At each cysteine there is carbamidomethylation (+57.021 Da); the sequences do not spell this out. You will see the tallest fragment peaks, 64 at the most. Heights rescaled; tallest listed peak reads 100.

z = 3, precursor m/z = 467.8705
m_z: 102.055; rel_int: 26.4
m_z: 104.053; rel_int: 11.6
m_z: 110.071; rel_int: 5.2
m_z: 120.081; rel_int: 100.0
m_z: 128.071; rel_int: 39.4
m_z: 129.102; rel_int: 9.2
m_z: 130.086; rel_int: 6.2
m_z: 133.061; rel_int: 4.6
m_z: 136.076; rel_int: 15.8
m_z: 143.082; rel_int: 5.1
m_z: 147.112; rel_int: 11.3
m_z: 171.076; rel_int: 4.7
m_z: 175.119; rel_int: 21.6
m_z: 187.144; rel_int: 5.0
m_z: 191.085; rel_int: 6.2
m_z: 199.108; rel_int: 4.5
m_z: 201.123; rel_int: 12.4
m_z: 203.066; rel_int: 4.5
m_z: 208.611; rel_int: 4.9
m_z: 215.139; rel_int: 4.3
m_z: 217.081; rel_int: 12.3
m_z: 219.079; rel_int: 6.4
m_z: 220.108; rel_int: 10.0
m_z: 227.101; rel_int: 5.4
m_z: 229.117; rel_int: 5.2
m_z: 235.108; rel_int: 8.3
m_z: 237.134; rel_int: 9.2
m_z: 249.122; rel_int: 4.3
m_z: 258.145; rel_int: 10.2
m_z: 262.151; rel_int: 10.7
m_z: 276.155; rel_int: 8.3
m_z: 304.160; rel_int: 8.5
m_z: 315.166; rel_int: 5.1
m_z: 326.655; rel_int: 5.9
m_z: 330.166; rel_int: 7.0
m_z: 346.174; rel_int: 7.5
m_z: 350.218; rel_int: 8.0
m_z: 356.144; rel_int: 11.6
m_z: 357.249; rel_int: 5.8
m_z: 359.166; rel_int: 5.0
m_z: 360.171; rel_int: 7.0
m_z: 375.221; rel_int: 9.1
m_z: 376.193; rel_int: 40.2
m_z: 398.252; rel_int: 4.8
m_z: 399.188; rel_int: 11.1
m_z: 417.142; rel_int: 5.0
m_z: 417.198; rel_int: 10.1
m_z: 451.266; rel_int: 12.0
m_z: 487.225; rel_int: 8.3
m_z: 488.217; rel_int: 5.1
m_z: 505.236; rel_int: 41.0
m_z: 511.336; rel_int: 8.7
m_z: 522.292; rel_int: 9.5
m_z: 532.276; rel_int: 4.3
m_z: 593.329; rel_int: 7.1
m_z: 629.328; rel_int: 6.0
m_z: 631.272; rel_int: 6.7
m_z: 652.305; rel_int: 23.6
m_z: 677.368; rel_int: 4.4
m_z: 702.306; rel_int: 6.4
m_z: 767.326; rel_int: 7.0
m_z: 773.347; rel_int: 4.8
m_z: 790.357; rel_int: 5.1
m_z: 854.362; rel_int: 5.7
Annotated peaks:
- y1, 175.119
- y2, 262.151
- y3, 376.193
- y4, 505.236
- y5, 652.305
- y5^2+, 326.655
- y6, 767.326
- y7, 854.362
- b2, 217.081
- b3, 330.166
- b4, 417.198
- y3-17, 359.166
- y4-18, 487.225
- b4-18, 399.188
- internal SM-28, 191.085
- internal IS, 201.123
- internal SD, 203.066
- internal SM, 219.079
- internal DI, 229.117
- immonium E, 102.055
- immonium M, 104.053
- immonium F, 120.081
Best match: TDISMSDFENSR - almost certain
Theoretical neutral mass: 1400.5878 Da
Precursor mass error: +1.3 ppm
Explained intensity: 54%
Backbone bonds with an ion: 10 of 11
Protein: Polymeric immunoglobulin receptor (PIGR, P01833)
Organism: Homo sapiens
Precursor neutral mass: 1400.590 Da

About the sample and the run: The sample was prepared from Homo sapiens. Conditions of this sample: material: colorectal tissue, microdissected cells (FFPE); clinical group: adenoma. The enzyme used for digestion was trypsin. Fragmentation was carried out by HCD.